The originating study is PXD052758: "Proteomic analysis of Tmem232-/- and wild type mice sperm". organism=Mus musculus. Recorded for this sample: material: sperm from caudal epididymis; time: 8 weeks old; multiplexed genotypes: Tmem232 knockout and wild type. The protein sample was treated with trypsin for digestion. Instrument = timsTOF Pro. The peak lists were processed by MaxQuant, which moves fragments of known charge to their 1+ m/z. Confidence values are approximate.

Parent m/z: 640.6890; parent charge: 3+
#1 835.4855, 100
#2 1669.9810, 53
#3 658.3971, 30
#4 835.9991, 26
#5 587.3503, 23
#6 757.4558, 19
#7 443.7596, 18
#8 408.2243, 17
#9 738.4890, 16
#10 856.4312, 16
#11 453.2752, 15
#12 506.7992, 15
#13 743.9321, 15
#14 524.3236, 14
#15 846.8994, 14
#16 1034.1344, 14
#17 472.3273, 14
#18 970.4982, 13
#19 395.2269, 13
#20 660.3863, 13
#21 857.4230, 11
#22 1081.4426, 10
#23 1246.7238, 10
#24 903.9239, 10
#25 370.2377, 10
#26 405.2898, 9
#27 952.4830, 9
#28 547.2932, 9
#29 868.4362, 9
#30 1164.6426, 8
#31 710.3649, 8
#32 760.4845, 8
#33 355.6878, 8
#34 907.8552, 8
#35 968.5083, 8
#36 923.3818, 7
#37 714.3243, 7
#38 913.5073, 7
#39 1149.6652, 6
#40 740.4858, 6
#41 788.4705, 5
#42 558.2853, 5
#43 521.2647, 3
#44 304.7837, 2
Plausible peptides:
  SYPSLKPLGGYVADLLAR | 90%
Elemental formula: C89H142N22O25
Monoisotopic mass: 1919.0516 Da
Error: -3.4 ppm
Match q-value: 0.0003
Protein: Dynein axonemal heavy chain 3 (Dnah3, Q8BW94)
Residues: 3898-3915
Precursor neutral mass: 1919.045 Da
Order taken from the database: S1-Y2, P3-L8, G9-Y11, L15-R18
Fragment ions: y16^2 (835.4855); y16 (1669.9810); y6 (658.3971); y5 (587.3503); y7 (757.4558); b8^2 (443.7596); y4 (472.3273)